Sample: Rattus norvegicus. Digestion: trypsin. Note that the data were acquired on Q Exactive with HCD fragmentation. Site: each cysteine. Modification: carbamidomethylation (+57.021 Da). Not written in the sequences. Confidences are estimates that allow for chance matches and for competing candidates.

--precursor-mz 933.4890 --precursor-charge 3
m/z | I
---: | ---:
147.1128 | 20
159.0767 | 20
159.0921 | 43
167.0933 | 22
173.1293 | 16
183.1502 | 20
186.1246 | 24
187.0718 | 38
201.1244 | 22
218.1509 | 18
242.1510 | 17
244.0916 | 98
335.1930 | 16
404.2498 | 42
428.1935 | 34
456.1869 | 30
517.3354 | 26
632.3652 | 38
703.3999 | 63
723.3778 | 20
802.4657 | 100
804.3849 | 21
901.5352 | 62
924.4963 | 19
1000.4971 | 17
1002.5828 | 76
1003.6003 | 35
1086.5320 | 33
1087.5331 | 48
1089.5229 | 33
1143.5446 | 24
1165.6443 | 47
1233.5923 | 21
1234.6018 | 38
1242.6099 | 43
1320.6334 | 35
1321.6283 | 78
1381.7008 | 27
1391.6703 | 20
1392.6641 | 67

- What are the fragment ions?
  y1 147.1128; b2 186.1246; y2-NH3 201.1244; y2 218.1509; y4 404.2498; y5 517.3354; y6 632.3652; y7 703.3999; y8 802.4657; y9 901.5352; y10 1002.5828; y11 1165.6443

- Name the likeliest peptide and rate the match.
  GKPILHFMGTSTFSEYTVVADISVAK
Confidence in the match: 99%
Lower-ranked matches: none close

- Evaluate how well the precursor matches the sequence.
  Against the calculated m/z of 933.4860, the error is +3.3 ppm.

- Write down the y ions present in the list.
  y1, y2, y4, y5, y6, y7, y8, y9, y10 and y11.

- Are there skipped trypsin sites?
  None.

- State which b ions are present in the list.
  b2.